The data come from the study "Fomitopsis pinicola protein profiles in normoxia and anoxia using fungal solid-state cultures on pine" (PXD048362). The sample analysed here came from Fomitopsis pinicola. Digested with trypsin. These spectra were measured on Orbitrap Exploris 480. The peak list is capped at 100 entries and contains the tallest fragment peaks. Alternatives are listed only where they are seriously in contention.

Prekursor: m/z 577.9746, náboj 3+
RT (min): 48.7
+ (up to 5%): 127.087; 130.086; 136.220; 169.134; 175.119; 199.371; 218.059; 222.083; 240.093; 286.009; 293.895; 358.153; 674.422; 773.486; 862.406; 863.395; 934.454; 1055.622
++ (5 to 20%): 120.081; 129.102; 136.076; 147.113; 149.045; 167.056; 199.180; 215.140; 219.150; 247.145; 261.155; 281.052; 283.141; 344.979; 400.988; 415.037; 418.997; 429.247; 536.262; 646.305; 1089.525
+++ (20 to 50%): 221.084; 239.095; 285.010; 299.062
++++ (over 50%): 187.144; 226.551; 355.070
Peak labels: 147.113 y1 +K | 261.155 y2 +N | 429.247 y4 +PA | 934.454 y8 | 536.262 y9++ +H | 646.305 y11++ +YG | 215.140 b2 +TI | 129.102 y1-H2O | 130.086 y1-NH3 | 187.144 a2 | 283.141 int. PAN | 358.153 int. YGH | 136.076 imm(Y)
Rank 1: TILIYGHYDVQPANK
Probability: 0.99
Monoisotopic mass: 1730.8992 Da | Explained intensity: 25% | Bonds covered: 7 of 14 | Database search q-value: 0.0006 | Neutral mass: 1730.902 Da | Order not fixed by the main ion series: T1-I2, Y5-G6, Y8-Q11, P12-A13